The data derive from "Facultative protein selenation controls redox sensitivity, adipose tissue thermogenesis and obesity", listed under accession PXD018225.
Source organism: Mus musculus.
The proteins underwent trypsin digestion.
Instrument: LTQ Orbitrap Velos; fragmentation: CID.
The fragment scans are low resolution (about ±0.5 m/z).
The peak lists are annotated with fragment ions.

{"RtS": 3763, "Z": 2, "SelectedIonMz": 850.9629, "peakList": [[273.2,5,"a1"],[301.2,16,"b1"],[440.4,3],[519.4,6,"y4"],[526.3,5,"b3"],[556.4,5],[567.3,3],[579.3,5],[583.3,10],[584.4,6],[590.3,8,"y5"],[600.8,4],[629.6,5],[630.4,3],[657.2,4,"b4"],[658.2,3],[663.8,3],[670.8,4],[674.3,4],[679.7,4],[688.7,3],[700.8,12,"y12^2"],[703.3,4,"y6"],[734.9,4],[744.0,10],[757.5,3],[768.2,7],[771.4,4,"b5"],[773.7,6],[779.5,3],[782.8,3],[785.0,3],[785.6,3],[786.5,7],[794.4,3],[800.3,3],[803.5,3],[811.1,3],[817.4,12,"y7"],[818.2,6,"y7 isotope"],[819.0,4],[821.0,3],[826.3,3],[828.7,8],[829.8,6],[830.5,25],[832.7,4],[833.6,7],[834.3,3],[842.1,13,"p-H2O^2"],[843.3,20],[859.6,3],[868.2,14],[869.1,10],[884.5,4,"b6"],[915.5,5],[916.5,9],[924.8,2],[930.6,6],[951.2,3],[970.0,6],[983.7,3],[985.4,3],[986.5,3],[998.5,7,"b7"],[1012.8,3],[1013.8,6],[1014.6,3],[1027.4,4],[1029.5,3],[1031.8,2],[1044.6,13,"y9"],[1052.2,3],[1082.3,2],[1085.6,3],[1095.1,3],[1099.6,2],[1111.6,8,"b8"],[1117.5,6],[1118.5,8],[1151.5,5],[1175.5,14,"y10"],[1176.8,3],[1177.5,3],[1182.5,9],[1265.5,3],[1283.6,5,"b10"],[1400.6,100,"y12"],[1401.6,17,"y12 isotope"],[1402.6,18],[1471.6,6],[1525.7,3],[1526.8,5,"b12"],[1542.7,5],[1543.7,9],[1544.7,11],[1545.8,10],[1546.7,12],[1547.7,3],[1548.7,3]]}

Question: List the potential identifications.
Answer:
* (+229.16)-APQMNINIATWGR, probability 99%